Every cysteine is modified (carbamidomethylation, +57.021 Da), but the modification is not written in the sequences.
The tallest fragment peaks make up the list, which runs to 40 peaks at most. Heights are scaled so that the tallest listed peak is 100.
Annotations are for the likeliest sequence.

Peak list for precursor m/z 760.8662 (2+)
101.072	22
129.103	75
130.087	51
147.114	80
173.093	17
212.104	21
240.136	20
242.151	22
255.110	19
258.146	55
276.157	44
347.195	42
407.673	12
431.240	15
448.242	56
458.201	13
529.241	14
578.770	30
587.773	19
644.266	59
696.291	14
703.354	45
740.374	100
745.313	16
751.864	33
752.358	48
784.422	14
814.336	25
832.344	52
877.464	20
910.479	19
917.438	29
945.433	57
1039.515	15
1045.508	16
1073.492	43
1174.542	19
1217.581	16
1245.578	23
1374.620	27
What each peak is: 147.114 = y1+, 276.157 = y2+, 347.195 = y3+, 448.242 = y4+, 877.464 = y8+, 703.354 = y13++, 458.201 = b4+, 529.241 = b5+, 644.266 = b6+, 745.313 = b7+, 832.344 = b8+, 945.433 = b9+, 1073.492 = b10+, 1174.542 = b11+, 587.773 = b11++, 1245.578 = b12+, 1374.620 = b13+, 129.103 = y1-H2O+, 130.087 = y1-NH3+, 258.146 = y2-H2O+, 255.110 = b2-NH3+, 814.336 = b8-H2O+, 407.673 = b8-H2O++, 578.770 = b11-H2O++, 917.438 = a9+, 1217.581 = a12+, 751.864 = precursor-H2O++, 752.358 = precursor-NH3++, 173.093 = TA internal, 242.151 = LQ internal, 101.072 = imm. Q
Call: DRGEADTSLQTAEK - firm
Modifications: none; Formula: C60H101N19O27; Calculated mass: 1519.7114 Da; Mass error: +4.2 ppm; Backbone bonds with an ion: 11 of 13; Protein's organism: Candida albicans; Precursor neutral mass: 1519.718 Da; Order not fixed by the main ion series: R2-E4

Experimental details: The sample under study is from Candida albicans. Recorded for this sample: material: isolated mitochondria; extract: FASP trypsin digest. Protein digestion was performed with trypsin. Tandem mass spectra were obtained on LTQ Orbitrap Elite by means of HCD fragmentation.